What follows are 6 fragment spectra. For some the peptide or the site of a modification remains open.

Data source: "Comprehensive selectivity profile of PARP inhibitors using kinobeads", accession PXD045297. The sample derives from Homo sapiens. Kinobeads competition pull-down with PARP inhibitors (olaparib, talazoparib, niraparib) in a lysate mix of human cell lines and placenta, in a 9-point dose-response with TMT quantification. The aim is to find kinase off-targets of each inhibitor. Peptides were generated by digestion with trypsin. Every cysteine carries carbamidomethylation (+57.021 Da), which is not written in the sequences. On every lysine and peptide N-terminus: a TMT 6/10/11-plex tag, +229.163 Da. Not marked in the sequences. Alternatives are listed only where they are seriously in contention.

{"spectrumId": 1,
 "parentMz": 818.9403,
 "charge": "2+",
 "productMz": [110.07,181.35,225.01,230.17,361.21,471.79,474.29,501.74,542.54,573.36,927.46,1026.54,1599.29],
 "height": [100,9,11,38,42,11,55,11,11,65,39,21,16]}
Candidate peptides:
1. LADGPDEVHLSAIA (fair)
Measured neutral mass: 1635.866 Da
Matched peaks: 110.07 imm(H), 230.17 whole tag, 361.21 y4+, 474.29 y5+, 927.46 b7+, 1026.54 b8+

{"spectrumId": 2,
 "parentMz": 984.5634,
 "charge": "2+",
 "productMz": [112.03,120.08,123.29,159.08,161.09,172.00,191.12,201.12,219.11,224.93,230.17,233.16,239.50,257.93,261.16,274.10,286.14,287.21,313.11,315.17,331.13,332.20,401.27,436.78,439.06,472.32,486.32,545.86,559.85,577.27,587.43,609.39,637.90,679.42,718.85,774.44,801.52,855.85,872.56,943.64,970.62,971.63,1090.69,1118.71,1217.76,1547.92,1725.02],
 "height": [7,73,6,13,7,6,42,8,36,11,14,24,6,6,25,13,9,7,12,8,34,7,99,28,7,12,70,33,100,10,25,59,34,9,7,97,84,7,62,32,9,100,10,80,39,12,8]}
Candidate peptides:
1. KVDAVFVGTGDLFAA (firm)
Elemental formula: C86[13C]8H148N18[15N]2O25 | Measured neutral mass: 1967.112 Da | Termini: one end was not made by the enzyme
Matched peaks: 120.08 imm(F), 159.08 int. GT, 161.09 y2+, 191.12 int. FA-CO, 219.11 int. FA, 230.17 whole tag, 233.16 int. LF-CO, 261.16 int. LF, 274.10 int. TGD, 286.14 int. VDA, 315.17 int. VGTG, 331.13 int. GTGD, 332.20 int. LFA, 587.43 b1+, 609.39 b7++, 637.90 b8++, 679.42 b9-H2O++, 774.44 b11++, 801.52 b3+, 872.56 b4+, 943.64 a5+, 971.63 b5+, 1118.71 b6+, 1217.76 b7+

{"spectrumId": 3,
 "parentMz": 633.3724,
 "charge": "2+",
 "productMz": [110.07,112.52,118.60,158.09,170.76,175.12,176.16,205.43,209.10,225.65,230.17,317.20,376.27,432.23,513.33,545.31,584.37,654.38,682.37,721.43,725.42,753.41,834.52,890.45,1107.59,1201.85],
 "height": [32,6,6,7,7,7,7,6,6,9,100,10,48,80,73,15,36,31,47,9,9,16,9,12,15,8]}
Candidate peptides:
1. SDLHAHK (firm)
Elemental formula: C50[13C]8H94N14[15N]2O15 | Measured neutral mass: 1264.730 Da | Termini: one end was not made by the enzyme
Matched peaks: 110.07 imm(H), 209.10 int. HA, 230.17 whole tag, 317.20 b1+, 376.27 y1+, 432.23 b2+, 513.33 y2+, 545.31 b3+, 584.37 y3+, 654.38 a4+, 682.37 b4+, 721.43 y4+, 753.41 b5+, 834.52 y5+, 890.45 b6+

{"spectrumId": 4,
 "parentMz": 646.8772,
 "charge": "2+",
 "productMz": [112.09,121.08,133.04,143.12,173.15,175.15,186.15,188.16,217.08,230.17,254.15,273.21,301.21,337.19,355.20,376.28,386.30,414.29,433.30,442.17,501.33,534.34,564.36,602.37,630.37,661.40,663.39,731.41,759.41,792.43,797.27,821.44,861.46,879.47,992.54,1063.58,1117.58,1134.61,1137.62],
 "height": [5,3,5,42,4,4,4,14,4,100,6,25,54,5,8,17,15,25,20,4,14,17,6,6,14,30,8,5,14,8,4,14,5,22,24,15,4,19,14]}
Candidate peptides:
1. AISEQ(+0.98)TGK (firm)
Elemental formula: C50[13C]8H99N11[15N]2O19 | Measured neutral mass: 1291.740 Da
Matched peaks: 217.08 int. SE, 230.17 whole tag, 273.21 a1+, 301.21 b1+, 376.28 y1+, 386.30 a2+, 414.29 b2+, 433.30 y2+, 501.33 b3+, 534.34 y3+, 602.37 a4+, 630.37 b4+, 663.39 y4+, 759.41 b5+, 792.43 y5+, 861.46 y6-H2O+, 879.47 y6+, 992.54 y7+

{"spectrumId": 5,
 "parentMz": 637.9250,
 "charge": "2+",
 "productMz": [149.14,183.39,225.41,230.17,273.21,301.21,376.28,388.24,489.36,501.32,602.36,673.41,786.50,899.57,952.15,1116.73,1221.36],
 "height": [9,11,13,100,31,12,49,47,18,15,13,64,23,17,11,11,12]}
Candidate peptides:
1. ASLTAILK (firm)
Elemental formula: C53[13C]8H109N11[15N]2O15 | Measured neutral mass: 1273.835 Da | Termini: one end was not made by the enzyme
Matched peaks: 230.17 whole tag, 273.21 a1+, 301.21 b1+, 376.28 y1+, 388.24 b2+, 489.36 y2+, 501.32 b3+, 602.36 b4+, 673.41 b5+, 786.50 b6+, 899.57 b7+

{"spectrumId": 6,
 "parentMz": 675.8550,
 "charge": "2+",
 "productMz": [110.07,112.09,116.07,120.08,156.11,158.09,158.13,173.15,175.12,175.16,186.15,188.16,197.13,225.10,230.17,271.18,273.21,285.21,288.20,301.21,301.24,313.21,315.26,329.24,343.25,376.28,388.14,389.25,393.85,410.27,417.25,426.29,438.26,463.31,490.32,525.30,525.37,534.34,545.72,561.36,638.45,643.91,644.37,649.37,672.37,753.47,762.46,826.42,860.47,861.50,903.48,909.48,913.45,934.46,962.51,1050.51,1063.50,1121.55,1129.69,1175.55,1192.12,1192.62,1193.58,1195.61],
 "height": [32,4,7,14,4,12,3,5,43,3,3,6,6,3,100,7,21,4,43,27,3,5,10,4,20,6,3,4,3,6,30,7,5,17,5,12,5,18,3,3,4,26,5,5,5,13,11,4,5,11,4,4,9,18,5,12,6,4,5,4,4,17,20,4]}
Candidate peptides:
1. AHSFFDELR (firm)
Elemental formula: C59[13C]4H92N15[15N]O17 | Measured neutral mass: 1349.695 Da | Termini: one end was not made by the enzyme
Matched peaks: 110.07 imm(H), 112.09 imm(R-NH3), 120.08 imm(F), 158.09 y1-NH3+, 175.12 y1+, 225.10 int. HS, 230.17 whole tag, 271.18 y2-NH3+, 273.21 a1+, 288.20 y2+, 301.21 b1+, 410.27 a2+, 417.25 y3+, 438.26 b2+, 525.30 b3+, 644.37 a4+, 672.37 b4+, 934.46 b6+, 1063.50 b7+